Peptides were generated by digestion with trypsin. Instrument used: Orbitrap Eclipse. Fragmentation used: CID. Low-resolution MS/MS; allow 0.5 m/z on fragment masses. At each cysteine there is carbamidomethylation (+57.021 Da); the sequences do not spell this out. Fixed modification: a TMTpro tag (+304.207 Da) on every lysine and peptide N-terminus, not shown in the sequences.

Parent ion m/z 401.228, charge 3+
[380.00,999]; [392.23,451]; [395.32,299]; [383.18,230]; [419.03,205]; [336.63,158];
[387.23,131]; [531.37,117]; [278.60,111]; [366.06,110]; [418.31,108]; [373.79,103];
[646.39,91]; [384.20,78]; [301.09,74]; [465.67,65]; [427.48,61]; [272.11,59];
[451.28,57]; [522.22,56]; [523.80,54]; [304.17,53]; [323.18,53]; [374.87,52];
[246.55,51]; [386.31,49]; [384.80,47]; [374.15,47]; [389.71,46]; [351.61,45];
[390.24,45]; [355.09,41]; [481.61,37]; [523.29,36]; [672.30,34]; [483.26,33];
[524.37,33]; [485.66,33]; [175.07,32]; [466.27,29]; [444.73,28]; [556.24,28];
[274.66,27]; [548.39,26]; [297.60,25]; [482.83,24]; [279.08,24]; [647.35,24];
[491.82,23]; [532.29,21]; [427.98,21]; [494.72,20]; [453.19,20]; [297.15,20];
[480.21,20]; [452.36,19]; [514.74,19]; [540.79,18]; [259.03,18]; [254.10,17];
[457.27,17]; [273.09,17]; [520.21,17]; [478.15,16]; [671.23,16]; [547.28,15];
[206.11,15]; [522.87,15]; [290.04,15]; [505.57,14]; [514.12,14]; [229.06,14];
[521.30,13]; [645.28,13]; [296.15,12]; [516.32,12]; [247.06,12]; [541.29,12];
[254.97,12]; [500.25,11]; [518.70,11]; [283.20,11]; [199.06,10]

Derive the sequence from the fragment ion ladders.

Precursor m/z = 401.228, charge = 3+, neutral mass = 1200.662 Da.

The y series is read from the C-terminus and starts from water plus a proton (19.018):
y1 175.07: +156.05 = R
y2 272.11: +97.04 = P
y4 556.24: +284.13 = a mass that would fit F + H, or H + M(+15.99), or Q + R
What remains between the final y ion and the whole peptide (MH+)? 645.43 = residues left unassigned

b series, read from the N-terminus, starting from a proton (1.007):
b1 418.31: +417.30 = L/I with the terminal +304.21
b2 531.37: +113.06 = L/I
b3 646.39: +115.02 = D

Putting the steps together: LLD{284.13}PR. This is not a full sequence. Each L may be isoleucine.

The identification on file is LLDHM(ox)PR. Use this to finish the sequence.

- HM(ox): calculated 284.094, observed 284.13
The whole peptide comes to 1200.661 Da, against 1200.662 measured.

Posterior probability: 0.99
Assignments:
* 392.23 = b4²⁺
* 395.32 = precursor-H2O³⁺
* 383.18 = b4-H2O²⁺
* 336.63 = y5²⁺
* 531.37 = b2
* 278.60 = y4²⁺
* 418.31 = b1
* 646.39 = b3
* 272.11 = y2
* 390.24 = a1
* 175.07 = y1
* 556.24 = y4
* 647.35 = b3 iso1
* 532.29 = b2 iso1